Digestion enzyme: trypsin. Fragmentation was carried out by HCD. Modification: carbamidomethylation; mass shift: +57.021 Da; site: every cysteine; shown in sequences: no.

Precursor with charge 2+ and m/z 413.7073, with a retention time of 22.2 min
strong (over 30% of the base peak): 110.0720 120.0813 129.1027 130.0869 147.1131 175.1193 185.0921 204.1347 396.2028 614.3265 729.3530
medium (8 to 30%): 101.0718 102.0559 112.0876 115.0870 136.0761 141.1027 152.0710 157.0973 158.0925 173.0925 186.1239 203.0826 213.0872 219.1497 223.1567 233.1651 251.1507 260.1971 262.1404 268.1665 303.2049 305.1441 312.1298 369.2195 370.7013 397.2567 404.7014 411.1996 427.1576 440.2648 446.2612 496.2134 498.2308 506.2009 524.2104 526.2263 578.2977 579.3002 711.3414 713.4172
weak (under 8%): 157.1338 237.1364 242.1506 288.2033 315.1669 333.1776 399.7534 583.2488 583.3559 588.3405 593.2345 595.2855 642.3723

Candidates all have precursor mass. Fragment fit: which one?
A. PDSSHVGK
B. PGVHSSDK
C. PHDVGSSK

A, i.e. PDSSHVGK. Match counts for b and y ions: 8 for A, 3 for B and 2 for C.

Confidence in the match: 99%
Peak identities: 110.07: immonium H, 129.10: y1-H2O, 130.09: y1-NH3, 147.11: y1, 185.09: a2, 186.12: y2-H2O, 204.13: y2, 213.09: b2, 303.20: y3, 312.13: internal SSH, 404.70: parent-H2O^2+, 411.20: internal SSHV, 427.16: internal DSSH, 440.26: y4, 496.21: a5, 506.20: b5-H2O, 524.21: b5, 614.33: y6, 711.34: y7-H2O, 729.35: y7